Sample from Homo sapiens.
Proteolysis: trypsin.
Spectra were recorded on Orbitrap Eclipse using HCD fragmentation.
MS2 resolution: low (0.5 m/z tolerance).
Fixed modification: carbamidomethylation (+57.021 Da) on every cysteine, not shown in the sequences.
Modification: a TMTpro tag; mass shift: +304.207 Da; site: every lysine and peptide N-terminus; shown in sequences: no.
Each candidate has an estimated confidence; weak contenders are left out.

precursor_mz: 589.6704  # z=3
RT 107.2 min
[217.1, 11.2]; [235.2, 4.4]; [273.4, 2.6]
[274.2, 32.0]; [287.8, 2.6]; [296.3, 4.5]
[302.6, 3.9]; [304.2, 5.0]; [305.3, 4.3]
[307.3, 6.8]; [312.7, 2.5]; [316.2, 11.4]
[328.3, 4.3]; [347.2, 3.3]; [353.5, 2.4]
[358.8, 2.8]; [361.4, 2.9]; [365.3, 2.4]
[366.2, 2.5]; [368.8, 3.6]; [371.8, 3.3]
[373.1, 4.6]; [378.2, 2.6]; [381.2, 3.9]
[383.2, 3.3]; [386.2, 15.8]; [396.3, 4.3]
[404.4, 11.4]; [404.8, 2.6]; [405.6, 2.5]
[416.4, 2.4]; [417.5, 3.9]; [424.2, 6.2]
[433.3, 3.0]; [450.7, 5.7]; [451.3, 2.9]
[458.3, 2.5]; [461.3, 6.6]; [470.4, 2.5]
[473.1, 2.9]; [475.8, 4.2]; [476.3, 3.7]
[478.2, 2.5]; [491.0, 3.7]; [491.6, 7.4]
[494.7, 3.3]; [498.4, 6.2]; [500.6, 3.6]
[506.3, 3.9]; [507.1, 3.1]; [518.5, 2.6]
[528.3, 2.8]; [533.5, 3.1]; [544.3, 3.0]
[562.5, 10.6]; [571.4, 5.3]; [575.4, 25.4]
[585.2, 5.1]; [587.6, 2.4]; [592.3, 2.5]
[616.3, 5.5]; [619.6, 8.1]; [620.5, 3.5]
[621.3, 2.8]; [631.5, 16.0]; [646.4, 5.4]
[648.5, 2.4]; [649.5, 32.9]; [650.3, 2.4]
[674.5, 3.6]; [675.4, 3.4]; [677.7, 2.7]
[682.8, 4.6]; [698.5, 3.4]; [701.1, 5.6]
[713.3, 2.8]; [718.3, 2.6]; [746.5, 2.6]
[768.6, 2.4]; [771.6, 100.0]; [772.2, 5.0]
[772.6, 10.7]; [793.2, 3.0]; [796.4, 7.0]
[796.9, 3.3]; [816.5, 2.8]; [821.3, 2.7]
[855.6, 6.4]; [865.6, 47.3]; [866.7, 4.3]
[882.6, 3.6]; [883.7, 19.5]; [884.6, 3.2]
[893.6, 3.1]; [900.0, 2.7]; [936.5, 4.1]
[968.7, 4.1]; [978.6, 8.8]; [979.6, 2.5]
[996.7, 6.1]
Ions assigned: 274.2 is y2 +VR; 476.3 is y4 +SD; 575.4 is y5 +V; 674.5 is y6 +V; 771.6 is y7 +P; 386.2 is y7++; 404.4 is b1 +V; 562.5 is b3 +GT; 649.5 is b4 +S; 883.7 is b6 +FS; 996.7 is b7 +I; 631.5 is b4-H2O; 865.6 is b6-H2O; 978.6 is b7-H2O; 650.3 is b4 M+1; 866.7 is b6-H2O M+1; 979.6 is b7-H2O M+1
Candidate peptides:
  VGTSFSIPVVSDVR [99%]
Elemental formula: C73[13C]7H132N18[15N]2O24; Bonds covered: 9 of 13; Source protein: Ribosomal RNA small subunit methyltransferase NEP1 (EMG1, Q92979)